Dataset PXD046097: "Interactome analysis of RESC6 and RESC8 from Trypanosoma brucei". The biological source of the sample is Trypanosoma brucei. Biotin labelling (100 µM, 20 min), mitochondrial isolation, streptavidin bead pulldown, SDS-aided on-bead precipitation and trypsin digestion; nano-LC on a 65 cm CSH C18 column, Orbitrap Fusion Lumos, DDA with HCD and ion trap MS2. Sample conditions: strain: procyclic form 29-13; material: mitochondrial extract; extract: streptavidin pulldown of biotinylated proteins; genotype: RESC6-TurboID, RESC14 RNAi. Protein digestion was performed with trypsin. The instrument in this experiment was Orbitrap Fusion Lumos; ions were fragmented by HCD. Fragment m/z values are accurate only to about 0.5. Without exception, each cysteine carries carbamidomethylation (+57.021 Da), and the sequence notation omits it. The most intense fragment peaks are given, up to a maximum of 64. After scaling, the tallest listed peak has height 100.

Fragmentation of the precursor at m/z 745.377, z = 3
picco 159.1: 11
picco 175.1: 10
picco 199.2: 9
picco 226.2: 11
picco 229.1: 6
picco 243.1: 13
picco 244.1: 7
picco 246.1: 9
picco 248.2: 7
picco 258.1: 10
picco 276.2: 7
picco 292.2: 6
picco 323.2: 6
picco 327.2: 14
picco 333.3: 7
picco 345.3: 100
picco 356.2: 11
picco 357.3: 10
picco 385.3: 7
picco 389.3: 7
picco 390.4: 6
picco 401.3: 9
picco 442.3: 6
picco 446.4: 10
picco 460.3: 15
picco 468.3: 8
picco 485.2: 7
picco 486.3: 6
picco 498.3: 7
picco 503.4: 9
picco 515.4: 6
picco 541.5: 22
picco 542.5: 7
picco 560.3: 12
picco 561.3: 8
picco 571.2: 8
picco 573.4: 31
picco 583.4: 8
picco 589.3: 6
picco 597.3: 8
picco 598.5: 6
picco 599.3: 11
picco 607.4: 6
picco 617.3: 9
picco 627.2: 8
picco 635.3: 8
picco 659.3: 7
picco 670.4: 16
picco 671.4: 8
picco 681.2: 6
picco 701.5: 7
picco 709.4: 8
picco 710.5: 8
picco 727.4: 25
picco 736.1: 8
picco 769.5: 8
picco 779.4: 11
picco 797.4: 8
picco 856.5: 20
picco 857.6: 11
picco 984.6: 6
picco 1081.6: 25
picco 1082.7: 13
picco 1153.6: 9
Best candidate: TTHGAELSLAGDPQSVSHLSAR [0.99]
Theoretical neutral mass: 2233.1087 Da | Protein's organism: Trypanosoma brucei
Peak labels:
ion	m/z
y_1	175.1
y_2	246.1
y_3	333.3
y_4	446.4
y_5	583.4
y_5++	292.2
y_6	670.4
y_7	769.5
y_7++	385.3
y_8	856.5
y_9	984.6
y_10	1081.6
y_10++	541.5
b_4++	199.2
b_5	468.3
b_6	597.3
b_8	797.4
b_12	1153.6
y_2-NH3	229.1
b_8-H2O	779.4
b_7 or y_14-H2O++	710.5
y_6 iso1	671.4
y_8 iso1	857.6
y_10 iso1	1082.7